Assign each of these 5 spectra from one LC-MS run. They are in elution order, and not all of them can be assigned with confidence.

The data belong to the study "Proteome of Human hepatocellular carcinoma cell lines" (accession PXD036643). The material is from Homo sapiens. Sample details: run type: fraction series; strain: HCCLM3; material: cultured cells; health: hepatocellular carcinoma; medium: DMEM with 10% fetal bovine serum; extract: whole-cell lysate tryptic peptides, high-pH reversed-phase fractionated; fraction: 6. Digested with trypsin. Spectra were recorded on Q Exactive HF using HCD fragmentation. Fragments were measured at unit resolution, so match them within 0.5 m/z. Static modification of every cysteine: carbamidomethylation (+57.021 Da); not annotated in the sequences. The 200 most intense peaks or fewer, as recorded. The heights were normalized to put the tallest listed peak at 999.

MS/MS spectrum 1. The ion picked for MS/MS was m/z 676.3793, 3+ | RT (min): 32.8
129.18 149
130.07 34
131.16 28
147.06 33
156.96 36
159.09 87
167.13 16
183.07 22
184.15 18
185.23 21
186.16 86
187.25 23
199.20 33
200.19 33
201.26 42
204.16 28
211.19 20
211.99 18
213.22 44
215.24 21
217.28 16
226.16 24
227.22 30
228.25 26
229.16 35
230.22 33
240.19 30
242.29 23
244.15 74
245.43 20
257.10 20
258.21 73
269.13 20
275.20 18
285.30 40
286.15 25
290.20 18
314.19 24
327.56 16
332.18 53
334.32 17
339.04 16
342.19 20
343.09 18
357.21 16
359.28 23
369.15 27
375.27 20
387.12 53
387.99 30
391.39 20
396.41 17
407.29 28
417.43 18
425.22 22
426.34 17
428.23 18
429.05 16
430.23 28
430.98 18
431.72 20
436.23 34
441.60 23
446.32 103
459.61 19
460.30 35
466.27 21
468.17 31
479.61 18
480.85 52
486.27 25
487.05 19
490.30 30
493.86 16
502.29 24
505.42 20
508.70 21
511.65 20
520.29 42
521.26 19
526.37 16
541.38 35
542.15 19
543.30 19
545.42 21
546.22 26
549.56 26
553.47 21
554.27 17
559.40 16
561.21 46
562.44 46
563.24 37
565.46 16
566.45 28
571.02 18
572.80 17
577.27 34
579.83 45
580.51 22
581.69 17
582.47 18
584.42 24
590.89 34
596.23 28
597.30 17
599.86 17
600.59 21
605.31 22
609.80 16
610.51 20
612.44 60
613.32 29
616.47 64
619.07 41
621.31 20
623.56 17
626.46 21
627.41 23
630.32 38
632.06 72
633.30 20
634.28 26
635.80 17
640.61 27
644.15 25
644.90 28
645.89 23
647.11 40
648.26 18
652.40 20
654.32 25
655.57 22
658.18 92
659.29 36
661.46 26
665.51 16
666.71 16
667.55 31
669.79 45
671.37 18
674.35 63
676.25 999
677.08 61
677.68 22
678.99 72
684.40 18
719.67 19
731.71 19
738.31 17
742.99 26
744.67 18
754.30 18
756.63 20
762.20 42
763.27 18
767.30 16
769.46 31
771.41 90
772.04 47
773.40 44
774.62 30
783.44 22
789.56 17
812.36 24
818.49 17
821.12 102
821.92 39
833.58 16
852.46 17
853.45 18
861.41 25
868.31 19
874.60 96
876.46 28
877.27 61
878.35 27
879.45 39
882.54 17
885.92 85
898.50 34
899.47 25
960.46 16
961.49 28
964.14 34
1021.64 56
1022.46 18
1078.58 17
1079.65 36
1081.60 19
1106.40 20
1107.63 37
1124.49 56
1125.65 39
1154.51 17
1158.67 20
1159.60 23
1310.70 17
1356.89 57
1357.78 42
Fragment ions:
y_1-H2O+: 129.18
y_1+: 147.06
b_2+: 159.09
y_2-H2O+: 186.16
y_2+: 204.16
b_3-H2O+: 240.19
b_3+: 258.21
y_3+: 275.20
y_4-H2O+: 314.19
y_4+: 332.18
b_4-H2O+: 369.15
y_5+: 460.30
b_5+: 486.27
b_6+: 543.30
y_6+: 561.21
b_11++: 577.27
y_11++: 579.83
b_7-NH3+: 654.32
b_7+: 671.37
y_7+: 674.35
y_13++: 678.99
y_14++: 742.99
y_15++: 771.41
y_16++: 821.12
b_9-NH3+: 852.46
y_9+: 874.60
b_17++: 877.27
y_17++: 885.92
y_10+: 1021.64
y_10+ 13C: 1022.46
y_11+: 1158.67
y_13+: 1356.89
y_13+ 13C: 1357.78
Sequence: TGVEVGKPTHFTVLTKGAGK
Est. probability: 0.99
Other candidates: n/a
Mods: none
Precursor error: -2.5 ppm
Explained intensity: 23%
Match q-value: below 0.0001
Taxon: Homo sapiens

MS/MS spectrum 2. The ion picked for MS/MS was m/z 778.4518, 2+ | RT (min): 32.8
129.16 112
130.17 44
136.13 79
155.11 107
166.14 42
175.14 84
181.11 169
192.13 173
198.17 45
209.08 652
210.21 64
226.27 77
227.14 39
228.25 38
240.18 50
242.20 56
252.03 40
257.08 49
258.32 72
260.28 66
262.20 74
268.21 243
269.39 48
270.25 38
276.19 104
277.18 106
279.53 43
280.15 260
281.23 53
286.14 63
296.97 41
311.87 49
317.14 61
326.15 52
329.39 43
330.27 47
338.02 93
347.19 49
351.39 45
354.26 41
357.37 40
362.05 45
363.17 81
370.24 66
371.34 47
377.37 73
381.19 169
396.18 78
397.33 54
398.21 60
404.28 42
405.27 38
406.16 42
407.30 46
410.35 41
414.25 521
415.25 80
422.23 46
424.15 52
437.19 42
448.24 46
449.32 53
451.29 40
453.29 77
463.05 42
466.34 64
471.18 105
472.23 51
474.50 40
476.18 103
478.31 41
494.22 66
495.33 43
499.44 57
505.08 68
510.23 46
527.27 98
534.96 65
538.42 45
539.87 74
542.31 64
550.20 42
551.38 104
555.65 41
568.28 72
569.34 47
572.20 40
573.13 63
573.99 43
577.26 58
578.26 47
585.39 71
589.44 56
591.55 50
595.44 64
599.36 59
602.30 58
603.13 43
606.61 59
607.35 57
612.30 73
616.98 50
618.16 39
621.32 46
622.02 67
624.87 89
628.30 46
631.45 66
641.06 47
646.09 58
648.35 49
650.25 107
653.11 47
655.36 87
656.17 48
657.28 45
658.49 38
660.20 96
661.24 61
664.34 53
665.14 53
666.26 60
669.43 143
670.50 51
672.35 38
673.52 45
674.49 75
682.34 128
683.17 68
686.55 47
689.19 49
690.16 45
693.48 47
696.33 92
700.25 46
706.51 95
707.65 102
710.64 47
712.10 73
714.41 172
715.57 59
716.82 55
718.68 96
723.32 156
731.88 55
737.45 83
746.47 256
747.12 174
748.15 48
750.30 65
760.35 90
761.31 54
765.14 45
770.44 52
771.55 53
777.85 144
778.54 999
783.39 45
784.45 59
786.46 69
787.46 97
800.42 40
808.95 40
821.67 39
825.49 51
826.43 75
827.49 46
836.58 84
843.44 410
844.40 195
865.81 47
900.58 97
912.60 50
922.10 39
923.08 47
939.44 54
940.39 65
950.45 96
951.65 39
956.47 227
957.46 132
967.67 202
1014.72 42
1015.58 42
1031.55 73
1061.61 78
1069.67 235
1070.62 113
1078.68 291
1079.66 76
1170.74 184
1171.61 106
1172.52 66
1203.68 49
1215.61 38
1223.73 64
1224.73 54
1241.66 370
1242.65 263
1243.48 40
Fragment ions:
a_1+ or y_1-H2O+: 129.16
y_2-H2O+: 242.20
a_2+: 257.08
y_2+: 260.28
b_2-NH3+: 268.21
y_3+: 317.14
a_3+: 370.24
b_3-NH3+: 381.19
b_3+: 398.21
y_4+: 414.25
y_4+ 13C: 415.25
b_4-NH3+: 510.23
b_4+: 527.27
y_5+: 542.31
b_5+: 674.49
b_6+: 787.46
b_7+: 900.58
Sequence: RQLEM[Oxidation]ILNKPGLK
Est. probability: 0.90
Other candidates: n/a
Mods: oxidation on M5
Precursor error: -1.6 ppm
Explained intensity: 11%
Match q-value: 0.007

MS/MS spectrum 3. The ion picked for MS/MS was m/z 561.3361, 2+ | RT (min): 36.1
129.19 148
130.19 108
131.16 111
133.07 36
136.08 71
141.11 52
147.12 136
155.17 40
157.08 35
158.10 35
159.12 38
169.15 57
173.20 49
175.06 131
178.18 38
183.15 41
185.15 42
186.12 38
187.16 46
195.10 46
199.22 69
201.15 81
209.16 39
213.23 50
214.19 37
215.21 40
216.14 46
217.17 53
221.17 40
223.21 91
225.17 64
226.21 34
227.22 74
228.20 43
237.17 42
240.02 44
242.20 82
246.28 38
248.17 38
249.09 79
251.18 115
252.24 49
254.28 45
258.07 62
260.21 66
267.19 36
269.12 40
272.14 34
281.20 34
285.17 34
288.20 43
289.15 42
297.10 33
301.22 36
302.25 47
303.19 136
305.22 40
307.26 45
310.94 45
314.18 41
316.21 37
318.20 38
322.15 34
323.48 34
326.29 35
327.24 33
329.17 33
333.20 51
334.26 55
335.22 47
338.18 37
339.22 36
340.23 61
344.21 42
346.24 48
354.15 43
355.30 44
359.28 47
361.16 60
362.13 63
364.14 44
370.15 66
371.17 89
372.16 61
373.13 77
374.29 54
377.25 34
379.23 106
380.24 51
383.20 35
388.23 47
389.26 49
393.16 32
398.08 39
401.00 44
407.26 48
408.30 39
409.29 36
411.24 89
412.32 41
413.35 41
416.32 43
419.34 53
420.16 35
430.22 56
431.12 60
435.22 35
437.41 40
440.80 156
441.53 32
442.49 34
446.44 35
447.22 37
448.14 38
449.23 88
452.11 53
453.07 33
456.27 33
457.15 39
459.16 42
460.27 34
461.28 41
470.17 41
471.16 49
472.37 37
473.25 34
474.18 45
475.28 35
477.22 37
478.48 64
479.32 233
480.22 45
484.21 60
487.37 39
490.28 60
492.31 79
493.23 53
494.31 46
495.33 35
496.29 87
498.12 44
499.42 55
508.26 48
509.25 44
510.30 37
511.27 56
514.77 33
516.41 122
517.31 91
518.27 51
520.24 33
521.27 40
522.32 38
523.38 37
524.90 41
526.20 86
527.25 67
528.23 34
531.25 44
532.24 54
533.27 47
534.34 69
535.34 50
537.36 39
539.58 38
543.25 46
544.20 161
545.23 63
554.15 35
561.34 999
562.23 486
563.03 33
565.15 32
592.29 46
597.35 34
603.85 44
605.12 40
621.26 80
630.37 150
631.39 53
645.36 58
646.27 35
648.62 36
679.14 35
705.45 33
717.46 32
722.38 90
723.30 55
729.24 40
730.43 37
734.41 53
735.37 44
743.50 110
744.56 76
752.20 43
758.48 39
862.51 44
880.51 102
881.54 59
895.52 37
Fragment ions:
y_1-H2O+: 129.19
y_1+: 147.12
b_2+: 242.20
y_4++: 251.18
y_2+: 260.21
b_3-NH3+: 354.15
b_3+: 371.17
y_3+: 373.13
y_7++: 440.80
b_4+: 508.26
b_5+: 621.26
y_7+: 880.51
y_7+ 13C: 881.54
Sequence: QLEHLQLLK
Est. probability: 0.80
Other candidates: none of these [0.20]

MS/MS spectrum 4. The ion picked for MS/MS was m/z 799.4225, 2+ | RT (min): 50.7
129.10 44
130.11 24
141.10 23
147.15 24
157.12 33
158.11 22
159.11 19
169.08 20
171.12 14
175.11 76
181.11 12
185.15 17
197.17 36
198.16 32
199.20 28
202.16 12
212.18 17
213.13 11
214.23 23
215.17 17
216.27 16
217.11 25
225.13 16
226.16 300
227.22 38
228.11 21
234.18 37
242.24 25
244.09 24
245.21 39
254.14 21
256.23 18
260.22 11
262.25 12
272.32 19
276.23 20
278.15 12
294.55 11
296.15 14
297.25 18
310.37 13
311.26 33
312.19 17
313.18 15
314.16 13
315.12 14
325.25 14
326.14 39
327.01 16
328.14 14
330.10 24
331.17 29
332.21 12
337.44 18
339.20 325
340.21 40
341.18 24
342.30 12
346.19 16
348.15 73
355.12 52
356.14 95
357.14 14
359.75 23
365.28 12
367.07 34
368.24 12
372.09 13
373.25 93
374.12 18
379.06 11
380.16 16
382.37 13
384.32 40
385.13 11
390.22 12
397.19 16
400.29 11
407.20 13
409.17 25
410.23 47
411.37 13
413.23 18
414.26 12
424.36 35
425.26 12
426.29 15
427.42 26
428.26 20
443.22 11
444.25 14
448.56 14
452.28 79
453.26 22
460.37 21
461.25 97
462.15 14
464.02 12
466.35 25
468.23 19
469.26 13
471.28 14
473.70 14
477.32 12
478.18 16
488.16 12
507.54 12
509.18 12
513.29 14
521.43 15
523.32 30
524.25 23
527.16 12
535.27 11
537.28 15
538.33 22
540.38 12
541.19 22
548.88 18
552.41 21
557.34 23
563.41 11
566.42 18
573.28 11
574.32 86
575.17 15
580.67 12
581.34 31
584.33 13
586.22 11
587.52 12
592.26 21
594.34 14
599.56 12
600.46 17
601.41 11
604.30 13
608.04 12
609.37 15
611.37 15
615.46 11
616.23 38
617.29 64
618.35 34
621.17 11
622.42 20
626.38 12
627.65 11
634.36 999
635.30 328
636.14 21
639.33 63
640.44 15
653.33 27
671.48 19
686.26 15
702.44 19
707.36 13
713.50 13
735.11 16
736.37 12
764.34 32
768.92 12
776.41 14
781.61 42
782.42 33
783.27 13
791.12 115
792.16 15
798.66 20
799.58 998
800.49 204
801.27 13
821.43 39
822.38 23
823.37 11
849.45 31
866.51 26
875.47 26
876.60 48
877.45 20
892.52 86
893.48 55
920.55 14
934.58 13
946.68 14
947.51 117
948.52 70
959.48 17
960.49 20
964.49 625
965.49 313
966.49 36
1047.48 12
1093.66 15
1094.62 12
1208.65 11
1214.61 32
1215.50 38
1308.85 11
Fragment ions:
a_1+: 129.10
y_1-H2O+: 157.12
y_1+: 175.11
b_2-NH3+: 197.17
b_2+: 214.23
y_2-H2O+: 244.09
b_3-NH3+: 254.14
a_4+: 356.14
b_4-NH3+: 367.07
b_4-NH3+ 13C: 368.24
y_3-NH3+: 373.25
y_3-NH3+ 13C: 374.12
b_4+: 384.32
b_4+ 13C: 385.13
b_6+: 552.41
y_5-H2O+: 616.23
y_5-NH3+: 617.29
y_5-NH3+ 13C: 618.35
b_7-NH3+: 622.42
y_5+: 634.36
y_5+ 13C: 635.30
b_7+: 639.33
b_7+ 13C: 640.44
b_9+: 849.45
b_10-NH3+: 947.51
b_10-NH3+ 13C: 948.52
b_10+: 964.49
b_10+ 13C: 965.49
y_11+: 1214.61
Sequence: RGGIPASPIDPFQSR
Est. probability: 0.99
Other candidates: n/a
Mods: none
Precursor error: -4.2 ppm
Explained intensity: 38%
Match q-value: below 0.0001
Taxon: Homo sapiens

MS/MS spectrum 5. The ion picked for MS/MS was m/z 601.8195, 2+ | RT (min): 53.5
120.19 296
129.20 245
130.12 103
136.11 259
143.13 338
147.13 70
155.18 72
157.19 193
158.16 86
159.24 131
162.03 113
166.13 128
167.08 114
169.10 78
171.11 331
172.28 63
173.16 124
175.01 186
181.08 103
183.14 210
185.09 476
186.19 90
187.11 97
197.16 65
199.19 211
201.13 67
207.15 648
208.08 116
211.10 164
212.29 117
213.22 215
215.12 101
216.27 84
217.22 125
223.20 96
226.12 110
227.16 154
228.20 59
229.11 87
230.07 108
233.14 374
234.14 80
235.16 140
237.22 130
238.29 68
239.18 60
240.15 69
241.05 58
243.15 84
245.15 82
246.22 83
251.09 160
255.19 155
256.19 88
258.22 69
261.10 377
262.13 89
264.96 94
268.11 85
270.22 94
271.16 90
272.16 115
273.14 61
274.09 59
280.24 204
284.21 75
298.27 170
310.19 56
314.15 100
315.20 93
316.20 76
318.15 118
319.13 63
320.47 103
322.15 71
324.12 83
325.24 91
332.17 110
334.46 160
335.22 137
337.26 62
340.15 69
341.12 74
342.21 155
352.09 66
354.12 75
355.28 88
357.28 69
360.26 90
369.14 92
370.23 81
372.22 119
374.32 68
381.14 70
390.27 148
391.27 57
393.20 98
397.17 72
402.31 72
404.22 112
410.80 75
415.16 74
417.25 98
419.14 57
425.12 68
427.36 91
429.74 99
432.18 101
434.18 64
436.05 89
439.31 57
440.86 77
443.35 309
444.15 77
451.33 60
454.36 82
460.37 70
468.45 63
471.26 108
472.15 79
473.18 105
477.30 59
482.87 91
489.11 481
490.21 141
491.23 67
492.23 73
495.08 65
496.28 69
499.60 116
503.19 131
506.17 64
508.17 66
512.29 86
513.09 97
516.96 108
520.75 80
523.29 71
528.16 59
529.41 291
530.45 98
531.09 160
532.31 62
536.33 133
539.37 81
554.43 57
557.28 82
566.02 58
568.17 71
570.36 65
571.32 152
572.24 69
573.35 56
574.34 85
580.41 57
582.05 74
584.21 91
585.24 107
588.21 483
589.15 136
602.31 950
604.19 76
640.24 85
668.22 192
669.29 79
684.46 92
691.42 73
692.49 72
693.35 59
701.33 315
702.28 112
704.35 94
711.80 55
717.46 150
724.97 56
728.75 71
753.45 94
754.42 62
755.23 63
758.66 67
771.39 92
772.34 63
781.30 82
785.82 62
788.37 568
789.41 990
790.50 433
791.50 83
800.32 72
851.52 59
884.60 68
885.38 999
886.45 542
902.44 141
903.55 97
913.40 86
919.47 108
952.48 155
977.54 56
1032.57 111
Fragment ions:
a_2+: 143.13
b_2+: 171.11
y_1+: 175.01
y_2+: 272.16
b_3+: 318.15
b_4-H2O+: 397.17
y_3+: 432.18
y_8++: 443.35
y_4+: 489.11
y_4+ 13C: 490.21
y_5+: 588.21
y_5+ 13C: 589.15
y_6+: 701.33
y_6+ 13C: 702.28
b_8+: 771.39
y_7+: 788.37
y_8+: 885.38
y_8+ 13C: 886.45
b_9-H2O+: 913.40
y_9+: 1032.57
Sequence: AVFPSIVGCPR
Est. probability: 0.99
Other candidates: n/a
Mods: only the fixed ones
Precursor error: -2.8 ppm
Explained intensity: 21%
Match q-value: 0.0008
Taxon: Homo sapiens